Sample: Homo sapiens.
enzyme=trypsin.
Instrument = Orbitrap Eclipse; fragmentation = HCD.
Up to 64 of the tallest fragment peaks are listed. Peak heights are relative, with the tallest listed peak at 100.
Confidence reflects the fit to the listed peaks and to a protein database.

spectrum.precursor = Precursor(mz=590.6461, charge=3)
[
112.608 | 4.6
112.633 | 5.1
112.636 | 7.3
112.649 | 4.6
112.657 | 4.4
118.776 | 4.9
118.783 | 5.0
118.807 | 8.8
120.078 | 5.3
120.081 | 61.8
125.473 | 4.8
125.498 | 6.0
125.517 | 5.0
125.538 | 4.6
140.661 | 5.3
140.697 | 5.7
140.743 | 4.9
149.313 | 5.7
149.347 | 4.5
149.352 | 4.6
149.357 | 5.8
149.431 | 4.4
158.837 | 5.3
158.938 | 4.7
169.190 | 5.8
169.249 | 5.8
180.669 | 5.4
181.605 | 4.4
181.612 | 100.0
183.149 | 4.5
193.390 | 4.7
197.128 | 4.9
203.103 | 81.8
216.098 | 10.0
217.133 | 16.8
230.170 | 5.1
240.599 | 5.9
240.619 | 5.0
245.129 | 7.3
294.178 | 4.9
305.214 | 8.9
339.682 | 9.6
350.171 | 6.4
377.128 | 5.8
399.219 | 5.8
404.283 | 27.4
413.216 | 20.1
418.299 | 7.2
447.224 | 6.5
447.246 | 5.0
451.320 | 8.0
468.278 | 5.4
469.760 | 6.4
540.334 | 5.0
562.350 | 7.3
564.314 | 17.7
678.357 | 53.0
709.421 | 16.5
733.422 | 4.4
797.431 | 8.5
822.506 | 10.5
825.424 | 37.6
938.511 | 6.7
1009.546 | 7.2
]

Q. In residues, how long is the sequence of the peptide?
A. 13 residues.

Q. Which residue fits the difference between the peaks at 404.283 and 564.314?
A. The distance between the peaks is 160.031, which fits the residue mass of cysteine (C) with carbamidomethylation, 160.031.

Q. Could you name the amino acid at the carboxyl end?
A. S, that is, serine.

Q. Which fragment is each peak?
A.
- y2, 203.103
- y3, 350.171
- y4, 447.224
- b1, 404.283
- b2, 564.314
- b3, 678.357
- b4, 825.424
- b5, 938.511
- b6, 1009.546
- a4, 797.431
- VP internal, 197.128
- SQ internal, 216.098
- PF-CO internal, 217.133
- PF internal, 245.129
- imm(F), 120.081
- intact tag, 305.214

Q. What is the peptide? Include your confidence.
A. (+304.21)-VC(+57.02)NFLASQVPFPS
Certainty: confident, 99%

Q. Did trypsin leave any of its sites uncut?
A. Zero missed sites.

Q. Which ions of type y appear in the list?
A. y2, y3 and y4.

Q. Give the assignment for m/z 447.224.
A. The peak at m/z 447.224 belongs to y4, i.e. the last 4 residues (PFPS), charge 1+.